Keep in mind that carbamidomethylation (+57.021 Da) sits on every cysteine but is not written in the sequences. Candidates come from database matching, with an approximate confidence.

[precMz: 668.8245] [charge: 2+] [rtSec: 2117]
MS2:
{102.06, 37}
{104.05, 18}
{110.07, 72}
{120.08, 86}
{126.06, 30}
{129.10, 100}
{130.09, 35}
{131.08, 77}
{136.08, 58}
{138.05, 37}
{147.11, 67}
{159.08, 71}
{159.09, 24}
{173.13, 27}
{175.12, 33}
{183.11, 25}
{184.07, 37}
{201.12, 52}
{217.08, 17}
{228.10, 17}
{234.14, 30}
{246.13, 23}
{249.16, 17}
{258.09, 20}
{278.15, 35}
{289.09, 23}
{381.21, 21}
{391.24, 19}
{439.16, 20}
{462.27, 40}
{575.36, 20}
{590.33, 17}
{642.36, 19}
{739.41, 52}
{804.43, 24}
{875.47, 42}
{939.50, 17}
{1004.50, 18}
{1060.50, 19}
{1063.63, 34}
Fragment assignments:
| m/z | ion |
|---|---|
| 147.11 | y1 |
| 278.15 | y2 |
| 391.24 | y3 |
| 462.27 | y4 |
| 575.36 | y5 |
| 804.43 | y7 |
| 875.47 | y8 |
| 1004.50 | y9 |
| 159.08 | b2 |
| 129.10 | y1-H2O |
| 130.09 | y1-NH3 |
| 228.10 | b3-H2O |
| 131.08 | a2 |
| 102.06 | imm E |
| 104.05 | imm M |
Top hit: SASSEANDIALMK
Match confidence: 99%
Lower-ranked matches: n/a
Molecular formula: C54H93N15O22S; Error: +0.3 ppm; Explained intensity: 43%; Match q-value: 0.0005; Residues the ladder does not order: S1-A2, N7-D8

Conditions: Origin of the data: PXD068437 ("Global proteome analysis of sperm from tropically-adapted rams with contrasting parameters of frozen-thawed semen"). The specimen is from Ovis aries. Washed sperm lysed in urea buffer, acetone-precipitated, reduced with DTT, alkylated with iodoacetamide, trypsin digested, C18 desalted; nano-UHPLC C18 with 170 min gradient, Q Exactive Plus, positive-mode DDA top-20 HCD, technical duplicates. Protease used: trypsin. Spectrometer: Q Exactive Plus.